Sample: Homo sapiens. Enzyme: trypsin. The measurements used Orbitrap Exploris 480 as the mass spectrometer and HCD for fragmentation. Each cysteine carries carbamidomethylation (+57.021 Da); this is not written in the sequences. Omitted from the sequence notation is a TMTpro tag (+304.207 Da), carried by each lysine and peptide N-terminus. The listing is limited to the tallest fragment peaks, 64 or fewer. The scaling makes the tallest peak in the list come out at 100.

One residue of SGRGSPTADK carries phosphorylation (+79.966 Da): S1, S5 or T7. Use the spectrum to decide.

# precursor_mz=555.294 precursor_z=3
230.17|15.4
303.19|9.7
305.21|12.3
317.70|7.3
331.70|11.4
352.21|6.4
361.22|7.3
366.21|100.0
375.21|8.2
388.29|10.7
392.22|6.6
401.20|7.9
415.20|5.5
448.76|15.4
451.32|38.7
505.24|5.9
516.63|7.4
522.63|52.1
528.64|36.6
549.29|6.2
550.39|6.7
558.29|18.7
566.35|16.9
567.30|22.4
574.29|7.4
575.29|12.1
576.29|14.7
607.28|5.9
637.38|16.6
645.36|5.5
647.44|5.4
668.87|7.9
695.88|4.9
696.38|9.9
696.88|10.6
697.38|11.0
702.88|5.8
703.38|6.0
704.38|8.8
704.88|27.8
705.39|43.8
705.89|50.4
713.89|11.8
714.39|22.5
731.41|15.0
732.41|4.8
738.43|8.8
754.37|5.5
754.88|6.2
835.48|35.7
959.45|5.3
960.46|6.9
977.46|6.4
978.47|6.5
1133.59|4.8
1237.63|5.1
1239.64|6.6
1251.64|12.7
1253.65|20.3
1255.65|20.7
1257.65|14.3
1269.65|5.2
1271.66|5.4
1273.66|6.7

The ions b5++ at 415.20, y4 at 738.43 and y5 at 835.48 fit S5 and not T7. The site that agrees with b3++ at 303.19 and b4++ at 331.70 is S5 and not S1. S5 carries the modification: SGRGS[+79.9663]PTADK.

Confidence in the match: high
Interpreted peaks:
451.32 → y1
566.35 → y2
637.38 → y3
738.43 → y4
835.48 → y5
303.19 → b3++
331.70 → b4++
415.20 → b5++
607.28 → b9++
645.36 → b4-NH3
731.41 → b5-H3PO4
366.21 → b5-H3PO4++
505.24 → b7-H2O++
558.29 → b9-H3PO4++
522.63 → prec-H3PO4+++
549.29 → prec-H2O+++
305.21 → tag ion